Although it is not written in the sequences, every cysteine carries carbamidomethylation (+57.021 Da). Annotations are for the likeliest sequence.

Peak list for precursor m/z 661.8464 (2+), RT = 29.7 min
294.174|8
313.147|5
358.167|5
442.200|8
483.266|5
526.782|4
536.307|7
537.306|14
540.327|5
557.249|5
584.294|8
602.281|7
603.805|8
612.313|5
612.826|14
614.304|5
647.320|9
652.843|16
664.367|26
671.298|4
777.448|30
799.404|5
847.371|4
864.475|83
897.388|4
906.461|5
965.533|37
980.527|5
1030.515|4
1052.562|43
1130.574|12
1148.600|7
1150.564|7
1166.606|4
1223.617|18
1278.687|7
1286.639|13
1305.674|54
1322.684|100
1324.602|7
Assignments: y4+ (536.307), y5+ +Q (664.367), y6+ +I (777.448), y7+ +S (864.475), y8+ +T (965.533), y8++ (483.266), y9+ +S (1052.562), y9++ (526.782), y10+ +N (1166.606), y11+ +G (1223.617), y11++ (612.313), b4+ (358.167), y10-H2O+ (1148.600), y11-NH3++ (603.805), b5-NH3+ (442.200), parent-H2O++ (652.843), parent+ (1322.684)
Possible peptides: {"VGNSTSIQELFK": 0.99}
Share of listed intensity explained: 66% | Bond coverage: 8 of 11 | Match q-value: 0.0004 | From protein: Tubulin beta chain (PDIGIT_LOCUS981, A0A9W4XDQ7) | Species: Periconia digitata | Termini: one end was not made by the enzyme | Residues whose order the peaks leave open: E9-K12

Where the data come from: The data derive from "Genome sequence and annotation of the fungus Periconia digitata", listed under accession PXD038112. The biological source of the sample is Periconia digitata. Cleavage enzyme: trypsin. MS/MS acquired on timsTOF Pro.